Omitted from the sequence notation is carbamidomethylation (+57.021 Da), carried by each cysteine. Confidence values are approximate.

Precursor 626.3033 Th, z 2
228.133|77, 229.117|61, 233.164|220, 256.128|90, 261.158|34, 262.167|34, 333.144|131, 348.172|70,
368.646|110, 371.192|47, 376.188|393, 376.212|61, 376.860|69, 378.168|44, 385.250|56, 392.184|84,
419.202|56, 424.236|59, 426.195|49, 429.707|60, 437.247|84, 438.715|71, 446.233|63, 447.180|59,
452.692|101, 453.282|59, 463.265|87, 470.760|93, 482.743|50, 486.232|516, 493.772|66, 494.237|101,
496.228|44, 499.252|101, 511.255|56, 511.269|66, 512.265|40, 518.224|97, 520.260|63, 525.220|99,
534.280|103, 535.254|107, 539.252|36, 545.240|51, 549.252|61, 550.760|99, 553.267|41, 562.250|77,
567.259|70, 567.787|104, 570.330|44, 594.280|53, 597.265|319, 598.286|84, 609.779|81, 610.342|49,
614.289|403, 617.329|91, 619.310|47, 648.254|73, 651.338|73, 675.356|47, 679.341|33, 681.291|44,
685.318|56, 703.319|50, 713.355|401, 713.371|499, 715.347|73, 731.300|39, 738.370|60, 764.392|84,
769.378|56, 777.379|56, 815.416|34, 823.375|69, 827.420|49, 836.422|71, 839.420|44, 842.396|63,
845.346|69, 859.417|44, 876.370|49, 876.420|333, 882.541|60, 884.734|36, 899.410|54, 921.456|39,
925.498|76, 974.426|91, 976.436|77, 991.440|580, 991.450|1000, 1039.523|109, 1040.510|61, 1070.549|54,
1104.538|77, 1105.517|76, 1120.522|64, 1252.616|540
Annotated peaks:
mz,ion
486.232,y4
614.289,y5 +Q
713.355,y6 +V
876.420,y7 +Y
438.715,y7 2+
991.450,y8 +D
496.228,y8 2+
1104.538,y9 +L
261.158,b2 +FL
376.188,b3 +D
539.252,b4 +Y
597.265,y5-NH3
429.707,y7-H2O 2+
974.426,y8-NH3
233.164,a2
511.255,a4
378.168,DYV internal
392.184,LDY internal
Ranked matches:
#1 FLDYVQSHDK	0.99
Mods: none | Calculated monoisotopic mass: 1250.5932 Da | Precursor mass error: -0.9 ppm | Bonds covered: 6 of 9 | Source protein: Chitooligosaccharide deacetylase (BruAb1_0373, Q57F13) | Taxon: Brucella abortus | Neutral mass: 1250.592 Da | Order not fixed by the main ion series: S7-K10

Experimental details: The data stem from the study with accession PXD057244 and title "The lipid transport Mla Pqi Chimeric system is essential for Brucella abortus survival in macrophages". This sample is of Brucella abortus origin. Sample details: material: cell lysate; extract: Strep-tag affinity pull-down of MpcA (MagStrep XT beads). Digested with trypsin. Instrument for these spectra: timsTOF Pro.